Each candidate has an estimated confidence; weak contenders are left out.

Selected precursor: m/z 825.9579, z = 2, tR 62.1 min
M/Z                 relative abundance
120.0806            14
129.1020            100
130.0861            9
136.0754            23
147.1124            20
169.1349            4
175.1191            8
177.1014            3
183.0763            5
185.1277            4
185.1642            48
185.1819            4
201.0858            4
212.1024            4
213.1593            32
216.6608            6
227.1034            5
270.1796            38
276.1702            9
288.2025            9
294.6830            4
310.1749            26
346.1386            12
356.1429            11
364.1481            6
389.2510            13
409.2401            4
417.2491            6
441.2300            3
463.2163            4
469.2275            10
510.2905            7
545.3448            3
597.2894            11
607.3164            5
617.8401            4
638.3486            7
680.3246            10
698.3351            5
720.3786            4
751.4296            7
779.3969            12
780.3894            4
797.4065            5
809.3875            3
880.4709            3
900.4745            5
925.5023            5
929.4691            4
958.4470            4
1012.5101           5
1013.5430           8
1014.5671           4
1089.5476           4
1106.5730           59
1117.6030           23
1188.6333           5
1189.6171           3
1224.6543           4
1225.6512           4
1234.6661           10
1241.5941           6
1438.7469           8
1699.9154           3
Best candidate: VIGFKPEEIQTVYK
Confidence: very high, 99%
Mods: none
Theoretical neutral mass: 1649.9029 Da
Explained intensity: 72%
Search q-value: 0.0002
Protein match: Unconventional myosin-Id (MYO1D, O94832)
Taxon: Homo sapiens
Residues whose order the peaks leave open: V1-I2, P6-E7
Fragment annotation: imm(F) = 120.08; y1-18 = 129.10; y1-17 = 130.09; imm(Y) = 136.08; y1 = 147.11; a2 = 185.16; b2 = 213.16; internal PE = 227.10; b3 = 270.18; internal FK = 276.17; y2 = 310.17; internal PEE = 356.14; a4 = 389.25; y3 = 409.24; b4 = 417.25; internal PEEI = 469.23; y4 = 510.29; b5 = 545.34; internal PEEIQ = 597.29; y10^2+ = 617.84; y5 = 638.35; internal PEEIQT = 698.34; y6 = 751.43; y7 = 880.47; b8 = 900.47; y9-17 = 1089.55; y9 = 1106.57; b11-18 = 1224.65; b11-17 = 1225.65; y10 = 1234.67; y12 = 1438.75

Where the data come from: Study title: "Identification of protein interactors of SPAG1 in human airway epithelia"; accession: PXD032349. The sample material stems from Homo sapiens. The digest was prepared with trypsin. Run on Q Exactive HF, fragmented with HCD.